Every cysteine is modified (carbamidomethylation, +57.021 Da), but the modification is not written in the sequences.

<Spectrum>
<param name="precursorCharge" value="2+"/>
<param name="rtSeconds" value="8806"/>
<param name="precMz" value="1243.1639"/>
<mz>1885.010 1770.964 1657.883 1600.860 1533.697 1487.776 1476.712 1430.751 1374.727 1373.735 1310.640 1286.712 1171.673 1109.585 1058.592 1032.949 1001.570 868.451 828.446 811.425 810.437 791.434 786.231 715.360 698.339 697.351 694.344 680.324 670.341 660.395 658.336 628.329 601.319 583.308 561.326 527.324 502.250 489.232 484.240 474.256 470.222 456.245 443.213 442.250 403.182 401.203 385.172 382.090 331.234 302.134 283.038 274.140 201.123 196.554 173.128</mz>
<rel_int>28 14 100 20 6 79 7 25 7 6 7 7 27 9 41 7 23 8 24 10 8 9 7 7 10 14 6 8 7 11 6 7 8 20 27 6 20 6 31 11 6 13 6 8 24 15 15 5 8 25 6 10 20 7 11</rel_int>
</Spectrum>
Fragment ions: a2+ at 173.128, b2+ at 201.123, internal SDV at 302.134, y3+ at 331.234, b4-H2O+ at 385.172, internal SDVV at 401.203, b4+ at 403.182, a5+ at 474.256, b5-H2O+ at 484.240, b5+ at 502.250, y5+ at 561.326, b6-H2O+ at 583.308, b6+ at 601.319, y6+ at 660.395, b7-H2O+ at 697.351, b7-NH3+ at 698.339, b7+ at 715.360, y7+ at 791.434, b8-H2O+ at 810.437, b8-NH3+ at 811.425, b8+ at 828.446, y9+ at 1001.570, y10+ at 1058.592, y11+ at 1171.673, y12+ at 1286.712, y13+ at 1373.735, y14+ at 1430.751, y15+ at 1487.776, y16+ at 1600.860, y17+ at 1657.883, y18+ at 1770.964, y19+ at 1885.010
ID: SISDVVNIGIGGSDLGPLMVTEALK
Match probability: 99%
Mods: none
Chemical formula: C108H185N27O37S
Matched intensity: 81%
Bonds covered: 18 of 24
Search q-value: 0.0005
Protein match: Glucose-6-phosphate isomerase (GPI, A0A671TJT3)
Position in protein: 171-195
Neutral mass: 2484.313 Da
Order not shown by the fragments: S1-I2, S3-D4, P17-L18, T21-E22, A23-K25

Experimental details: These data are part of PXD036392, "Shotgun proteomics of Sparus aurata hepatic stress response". Sample origin: Sparus aurata. The sample: material: liver; trial: net handling; time: 45 days. For digestion, trypsin was used. Instrument: Q Exactive.